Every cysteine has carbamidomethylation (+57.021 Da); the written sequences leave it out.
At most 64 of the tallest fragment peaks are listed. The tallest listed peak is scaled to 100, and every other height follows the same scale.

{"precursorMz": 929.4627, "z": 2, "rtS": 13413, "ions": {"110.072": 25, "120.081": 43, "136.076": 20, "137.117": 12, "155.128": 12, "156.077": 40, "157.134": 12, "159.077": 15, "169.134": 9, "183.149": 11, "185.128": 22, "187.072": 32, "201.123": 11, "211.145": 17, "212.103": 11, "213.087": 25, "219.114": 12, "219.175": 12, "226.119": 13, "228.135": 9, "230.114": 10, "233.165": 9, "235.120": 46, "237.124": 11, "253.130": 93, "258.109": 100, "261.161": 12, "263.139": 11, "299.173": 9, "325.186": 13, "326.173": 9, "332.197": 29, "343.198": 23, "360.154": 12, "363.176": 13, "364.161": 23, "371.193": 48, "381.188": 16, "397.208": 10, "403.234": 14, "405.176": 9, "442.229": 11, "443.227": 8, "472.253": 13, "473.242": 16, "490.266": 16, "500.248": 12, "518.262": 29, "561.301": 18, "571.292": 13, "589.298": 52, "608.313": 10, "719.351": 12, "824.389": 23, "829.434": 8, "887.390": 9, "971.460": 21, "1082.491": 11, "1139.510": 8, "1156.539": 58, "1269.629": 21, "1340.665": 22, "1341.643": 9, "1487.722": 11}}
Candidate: N[Deamidated]AALFALGQFSENLQPH - 99%
Modifications: deamidation on N1 | Formula: C84H124N22O26 | Monoisotopic mass: 1856.9057 Da | Matched intensity: 78% | Cleavages seen: 12 of 16
Fragment annotation: {"b3": 258.109, "y2": 253.130, "y10": 1156.539, "b6": 589.298, "b4": 371.193, "y2-H2O": 235.120, "immonium F": 120.081, "y1": 156.077, "b2": 187.072, "int ALF": 332.197, "b5": 518.262, "immonium H": 110.072, "y7": 824.389, "a4": 343.198, "y3-NH3": 364.161, "int AL": 185.128, "y12": 1340.665, "y11": 1269.629, "y8": 971.460, "a6": 561.301, "a5": 490.266, "y3": 381.188, "a2": 159.077, "int AALF": 403.234, "y3-H2O": 363.176, "int QP": 226.119, "b6-H2O": 571.292, "y6-H2O": 719.351, "int FA": 219.114, "int LF": 261.161, "b5-H2O": 500.248, "int AL-CO": 157.134, "y13": 1487.722, "y9-NH3": 1082.491, "y5": 608.313, "a3": 230.114, "int LF-CO": 233.165, "int NL": 228.135, "int LGQ": 299.173, "y10-NH3": 1139.510}

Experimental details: The sample analysed here came from Homo sapiens. Recorded for this sample: material: formalin-fixed paraffin-embedded tumor tissue; clinical group: diffuse large B-cell lymphoma; mixed: patient tumor and super-SILAC cell line standard; extract: tryptic peptides, strong anion exchange fractionation. Fragmentation type: HCD.